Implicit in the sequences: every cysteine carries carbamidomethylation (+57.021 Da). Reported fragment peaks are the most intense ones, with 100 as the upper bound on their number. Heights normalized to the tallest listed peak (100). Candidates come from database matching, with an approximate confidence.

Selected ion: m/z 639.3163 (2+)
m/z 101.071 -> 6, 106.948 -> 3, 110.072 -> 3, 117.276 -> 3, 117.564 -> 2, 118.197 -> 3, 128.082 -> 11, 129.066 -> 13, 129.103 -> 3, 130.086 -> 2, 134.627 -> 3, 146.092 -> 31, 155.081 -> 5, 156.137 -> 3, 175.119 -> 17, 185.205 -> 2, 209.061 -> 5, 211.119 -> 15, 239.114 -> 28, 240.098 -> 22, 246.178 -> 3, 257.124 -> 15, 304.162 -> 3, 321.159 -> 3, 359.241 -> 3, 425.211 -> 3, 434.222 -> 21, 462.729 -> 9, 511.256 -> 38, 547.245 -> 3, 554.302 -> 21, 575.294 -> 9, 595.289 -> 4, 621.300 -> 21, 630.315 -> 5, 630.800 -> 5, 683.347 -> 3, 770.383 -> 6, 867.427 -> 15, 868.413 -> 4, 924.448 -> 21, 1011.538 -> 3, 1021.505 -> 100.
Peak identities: y9 (1021.505), y9^2+ (511.256), b2-18 (239.114), b2-17 (240.098), y7^2+ (434.222), y8 (924.448), y4 (554.302), y1 (175.119), b2 (257.124), y7 (867.427), y8^2+ (462.729), y10^2+ (575.294), y6 (770.383), a1 (101.071), int. PG (155.081), prec-18^2+ (630.315), prec-17^2+ (630.800), b6 (595.289), y7-18^2+ (425.211), y2 (304.162), y5 (683.347), imm. H (110.072)
Rank 1: QQPGPSEHIER, probability 99%
Molecular formula: C53H84N18O19 | Monoisotopic mass: 1276.6160 Da | Precursor mass error: +1.6 ppm | Matched intensity: 72% | Bond coverage: 9 of 10 | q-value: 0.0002 | Precursor neutral mass: 1276.618 Da

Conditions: The biological source of the sample is Homo sapiens. The sample: run type: fraction series; material: kidney cortex biopsy, pooled; fraction: gel slice 13. Digestion of the proteins employed trypsin. MS instrument: Q Exactive HF.